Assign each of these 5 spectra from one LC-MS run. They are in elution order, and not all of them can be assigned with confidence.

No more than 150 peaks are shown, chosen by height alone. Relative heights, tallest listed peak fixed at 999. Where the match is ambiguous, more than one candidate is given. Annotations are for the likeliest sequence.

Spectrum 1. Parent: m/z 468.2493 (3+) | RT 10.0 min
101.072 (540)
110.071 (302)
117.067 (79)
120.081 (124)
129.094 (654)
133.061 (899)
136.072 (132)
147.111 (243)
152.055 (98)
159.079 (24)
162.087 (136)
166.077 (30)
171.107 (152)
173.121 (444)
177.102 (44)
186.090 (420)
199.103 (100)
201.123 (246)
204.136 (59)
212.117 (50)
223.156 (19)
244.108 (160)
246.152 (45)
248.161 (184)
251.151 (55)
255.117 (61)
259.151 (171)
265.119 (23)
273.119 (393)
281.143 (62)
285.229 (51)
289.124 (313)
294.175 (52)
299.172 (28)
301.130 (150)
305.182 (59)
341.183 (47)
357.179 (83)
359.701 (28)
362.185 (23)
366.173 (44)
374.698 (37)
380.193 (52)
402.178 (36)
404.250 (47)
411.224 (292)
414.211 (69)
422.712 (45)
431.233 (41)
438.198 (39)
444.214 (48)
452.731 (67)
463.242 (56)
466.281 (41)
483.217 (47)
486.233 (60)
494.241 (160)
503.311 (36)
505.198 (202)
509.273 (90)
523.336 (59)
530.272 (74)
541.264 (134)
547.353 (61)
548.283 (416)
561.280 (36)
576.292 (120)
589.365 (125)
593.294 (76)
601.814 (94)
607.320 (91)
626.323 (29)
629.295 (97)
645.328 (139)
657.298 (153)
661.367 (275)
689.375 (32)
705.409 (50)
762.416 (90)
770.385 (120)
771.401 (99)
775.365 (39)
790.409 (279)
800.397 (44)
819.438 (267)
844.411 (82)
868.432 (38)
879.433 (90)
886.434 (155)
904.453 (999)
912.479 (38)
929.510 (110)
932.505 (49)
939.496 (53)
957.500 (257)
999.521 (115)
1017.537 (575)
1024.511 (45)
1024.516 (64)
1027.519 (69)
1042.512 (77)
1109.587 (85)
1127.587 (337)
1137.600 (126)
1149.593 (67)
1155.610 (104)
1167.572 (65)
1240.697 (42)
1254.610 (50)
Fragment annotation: y1 147.111; y2 248.161; y3 411.224; y4 548.283; y5 661.367; y6 790.409; y7 904.453; y7++ 452.731; y8 1017.537; y8++ 509.273; y10++ 601.814; y11++ 645.328; b2 201.123; y4-H2O 530.272; y7-H2O 886.434; y7-NH3++ 444.214; y8-H2O 999.521; y9-H2O 1127.587; y10-NH3++ 593.294; internal SGQ 273.119; internal GQI 299.172; internal INE 357.179; internal ELH-H2O 362.185; internal ELH 380.193; internal HYT 402.178; internal LHY 414.211; imm Q 101.072; imm H 110.071
ID: ISGQINELHYTK - 0.99

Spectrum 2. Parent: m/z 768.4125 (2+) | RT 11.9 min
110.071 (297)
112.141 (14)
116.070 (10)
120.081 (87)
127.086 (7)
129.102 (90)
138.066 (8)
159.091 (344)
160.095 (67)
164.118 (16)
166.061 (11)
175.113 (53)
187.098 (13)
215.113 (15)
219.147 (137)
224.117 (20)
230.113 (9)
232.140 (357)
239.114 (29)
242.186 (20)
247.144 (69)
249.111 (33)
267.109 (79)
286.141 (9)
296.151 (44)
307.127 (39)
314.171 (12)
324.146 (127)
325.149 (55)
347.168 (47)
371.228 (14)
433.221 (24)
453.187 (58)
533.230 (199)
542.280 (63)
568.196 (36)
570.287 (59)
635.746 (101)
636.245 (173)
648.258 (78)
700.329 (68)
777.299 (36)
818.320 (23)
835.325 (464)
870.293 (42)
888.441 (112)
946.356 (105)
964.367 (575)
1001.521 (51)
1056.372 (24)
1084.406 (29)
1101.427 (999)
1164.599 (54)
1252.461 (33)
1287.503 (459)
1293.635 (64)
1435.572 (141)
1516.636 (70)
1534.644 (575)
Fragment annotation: y8 888.441; y9 1001.521; y10 1164.599; y11 1293.635; b2 242.186; b3 371.228
ID: LKEYIGTEEPTVR isolated at M+1 - 0.45

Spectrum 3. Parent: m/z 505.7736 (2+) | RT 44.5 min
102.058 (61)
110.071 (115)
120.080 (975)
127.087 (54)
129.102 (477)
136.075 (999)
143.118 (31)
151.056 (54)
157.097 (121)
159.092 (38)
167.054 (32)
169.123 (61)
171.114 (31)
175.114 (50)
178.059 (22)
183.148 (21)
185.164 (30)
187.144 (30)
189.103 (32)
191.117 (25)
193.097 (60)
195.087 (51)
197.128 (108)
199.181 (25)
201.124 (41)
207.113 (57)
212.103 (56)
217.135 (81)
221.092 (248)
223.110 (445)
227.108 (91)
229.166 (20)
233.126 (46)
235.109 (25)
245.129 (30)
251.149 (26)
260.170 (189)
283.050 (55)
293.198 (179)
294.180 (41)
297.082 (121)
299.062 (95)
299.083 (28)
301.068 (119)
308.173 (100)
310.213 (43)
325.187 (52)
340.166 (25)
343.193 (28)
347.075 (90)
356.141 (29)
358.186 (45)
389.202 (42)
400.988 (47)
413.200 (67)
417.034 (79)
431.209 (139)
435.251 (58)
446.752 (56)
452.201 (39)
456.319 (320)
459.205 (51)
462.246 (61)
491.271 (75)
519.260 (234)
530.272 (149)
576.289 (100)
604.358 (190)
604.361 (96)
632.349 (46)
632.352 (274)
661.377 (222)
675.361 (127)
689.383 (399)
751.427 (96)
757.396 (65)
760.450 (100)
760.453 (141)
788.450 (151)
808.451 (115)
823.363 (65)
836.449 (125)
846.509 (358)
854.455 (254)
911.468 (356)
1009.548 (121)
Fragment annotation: y2 223.110; y5 530.272; y7 757.396; y8 854.455; y9 911.468; b2 157.097; b7 675.361; b8 788.450; a2 129.102; a8 760.450; internal LHG 308.173; internal PNL 325.187; internal PNLH 462.246; internal PNLHGI 632.352; imm H 110.071; imm F 120.080
ID: VGPNLHGIFG - 0.99

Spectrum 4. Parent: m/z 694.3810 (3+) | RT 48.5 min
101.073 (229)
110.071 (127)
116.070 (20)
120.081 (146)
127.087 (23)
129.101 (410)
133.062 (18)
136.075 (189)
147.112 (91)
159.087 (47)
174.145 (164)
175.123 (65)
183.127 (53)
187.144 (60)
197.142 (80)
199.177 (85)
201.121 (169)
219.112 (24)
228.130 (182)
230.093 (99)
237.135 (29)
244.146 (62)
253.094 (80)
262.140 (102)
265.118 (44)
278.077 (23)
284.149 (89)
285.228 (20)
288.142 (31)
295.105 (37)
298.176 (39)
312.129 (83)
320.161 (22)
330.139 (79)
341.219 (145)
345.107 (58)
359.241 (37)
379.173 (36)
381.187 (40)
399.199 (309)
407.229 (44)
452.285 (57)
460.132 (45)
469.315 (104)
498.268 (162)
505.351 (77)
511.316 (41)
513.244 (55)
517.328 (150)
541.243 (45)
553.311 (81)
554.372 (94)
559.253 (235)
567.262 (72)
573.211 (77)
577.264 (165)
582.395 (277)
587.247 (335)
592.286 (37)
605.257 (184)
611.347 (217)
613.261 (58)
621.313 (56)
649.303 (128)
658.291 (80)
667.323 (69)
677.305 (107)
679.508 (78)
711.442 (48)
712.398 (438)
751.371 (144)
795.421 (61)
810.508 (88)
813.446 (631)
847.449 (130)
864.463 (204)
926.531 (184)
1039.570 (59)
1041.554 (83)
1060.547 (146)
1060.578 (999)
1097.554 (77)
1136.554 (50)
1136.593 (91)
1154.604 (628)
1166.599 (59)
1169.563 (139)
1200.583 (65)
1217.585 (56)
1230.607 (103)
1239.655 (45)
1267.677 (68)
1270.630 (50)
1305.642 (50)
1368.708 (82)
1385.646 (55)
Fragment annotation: y1 147.112; y2 262.140; y3 399.199; y4 498.268; y5 611.347; y6 712.398; y7 813.446; y7++ 407.229; y8 926.531; y9 1041.554; y12 1270.630; y13 1385.646; b4 469.315; b5 582.395; b7 810.508; b10 1039.570; b11 1154.604; b12 1267.677; y1-H2O 129.101; y3-H2O 381.187; b4-NH3 452.285; b11-H2O 1136.593; internal LNL 341.219; imm H 110.071
ID: KLNLILDDGGDLTTLVHDK isolated at M+1 - 0.99

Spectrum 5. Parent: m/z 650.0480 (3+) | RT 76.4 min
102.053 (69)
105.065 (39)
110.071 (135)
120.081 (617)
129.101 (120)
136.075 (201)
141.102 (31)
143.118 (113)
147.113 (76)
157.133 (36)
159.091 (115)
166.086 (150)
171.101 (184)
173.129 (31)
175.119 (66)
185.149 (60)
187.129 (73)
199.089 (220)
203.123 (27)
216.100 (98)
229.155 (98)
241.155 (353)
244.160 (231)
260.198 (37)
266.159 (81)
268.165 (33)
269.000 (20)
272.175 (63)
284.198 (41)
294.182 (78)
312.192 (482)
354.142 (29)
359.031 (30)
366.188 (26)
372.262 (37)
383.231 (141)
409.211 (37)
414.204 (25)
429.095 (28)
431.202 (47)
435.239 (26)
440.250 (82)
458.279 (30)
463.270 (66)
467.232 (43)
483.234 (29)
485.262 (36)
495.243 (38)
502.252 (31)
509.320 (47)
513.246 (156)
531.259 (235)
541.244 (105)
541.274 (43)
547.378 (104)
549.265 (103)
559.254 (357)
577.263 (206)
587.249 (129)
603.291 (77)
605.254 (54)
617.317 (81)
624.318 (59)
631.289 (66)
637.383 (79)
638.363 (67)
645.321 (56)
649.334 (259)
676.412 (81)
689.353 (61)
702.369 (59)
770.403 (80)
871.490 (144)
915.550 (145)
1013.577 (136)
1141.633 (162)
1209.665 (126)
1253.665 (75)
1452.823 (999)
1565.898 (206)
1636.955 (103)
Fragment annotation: y1 147.113; y3 372.262; y4 509.320; y5 638.363; y8 1013.577; y9 1141.633; y12 1452.823; y13 1565.898; y14 1636.955; b2 241.155; b3 312.192; b4 383.231; y1-H2O 129.101; b3-H2O 294.182; b7-H2O 676.412; a3 284.198; internal PTIQ 440.250; imm H 110.071; imm Y 136.075
ID: [Formyl]-IVAALPTIQYVLEHKPK - 0.85

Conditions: Proteolytic enzyme: trypsin.